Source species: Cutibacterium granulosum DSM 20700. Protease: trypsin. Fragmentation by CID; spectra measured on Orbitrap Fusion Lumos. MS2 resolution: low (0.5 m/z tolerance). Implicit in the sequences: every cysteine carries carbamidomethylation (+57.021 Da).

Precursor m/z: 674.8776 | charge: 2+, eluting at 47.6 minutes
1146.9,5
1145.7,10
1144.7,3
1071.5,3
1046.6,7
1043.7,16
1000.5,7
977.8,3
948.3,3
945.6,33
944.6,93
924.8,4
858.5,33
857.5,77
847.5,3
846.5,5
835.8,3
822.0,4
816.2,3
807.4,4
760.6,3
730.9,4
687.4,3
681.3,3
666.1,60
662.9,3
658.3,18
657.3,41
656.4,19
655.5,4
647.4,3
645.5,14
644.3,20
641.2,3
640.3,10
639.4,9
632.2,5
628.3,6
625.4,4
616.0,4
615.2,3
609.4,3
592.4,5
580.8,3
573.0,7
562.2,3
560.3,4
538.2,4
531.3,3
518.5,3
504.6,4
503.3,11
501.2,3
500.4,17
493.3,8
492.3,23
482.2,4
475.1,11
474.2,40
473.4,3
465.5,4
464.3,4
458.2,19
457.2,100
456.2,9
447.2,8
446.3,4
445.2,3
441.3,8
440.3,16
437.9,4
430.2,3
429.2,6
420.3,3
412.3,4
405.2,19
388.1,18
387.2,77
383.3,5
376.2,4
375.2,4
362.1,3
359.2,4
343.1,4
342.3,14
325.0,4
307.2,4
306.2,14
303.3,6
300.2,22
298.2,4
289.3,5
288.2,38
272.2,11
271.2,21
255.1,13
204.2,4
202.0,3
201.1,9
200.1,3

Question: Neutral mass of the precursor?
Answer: Multiplying (m/z − 1.00728) by 2 gives a neutral mass of 1347.741 Da.

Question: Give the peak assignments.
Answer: 204.2 -> y2+, 288.2 -> b3-H2O+, 303.3 -> y3+, 306.2 -> b3+, 387.2 -> b4-H2O+, 388.1 -> b4-H2O+ isotope, 405.2 -> b4+, 464.3 -> a5+, 474.2 -> b5-H2O+, 475.1 -> b5-H2O+ isotope, 492.3 -> b5+, 493.3 -> b5+ isotope, 503.3 -> y5+, 666.1 -> parent-H2O++, 846.5 -> b9+, 847.5 -> b9+ isotope, 857.5 -> y9+, 858.5 -> y9+ isotope, 944.6 -> y10+, 945.6 -> y10+ isotope, 1043.7 -> y11+, 1046.6 -> b11+, 1144.7 -> y12+, 1145.7 -> b12+, 1146.9 -> b12+ isotope

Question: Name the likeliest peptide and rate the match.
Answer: GFTVSPTGVTVVGK
Conf.: 0.98

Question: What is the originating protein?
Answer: Glucose-1-phosphate adenylyltransferase (glgC, U1GBX8), residues 389 to 402.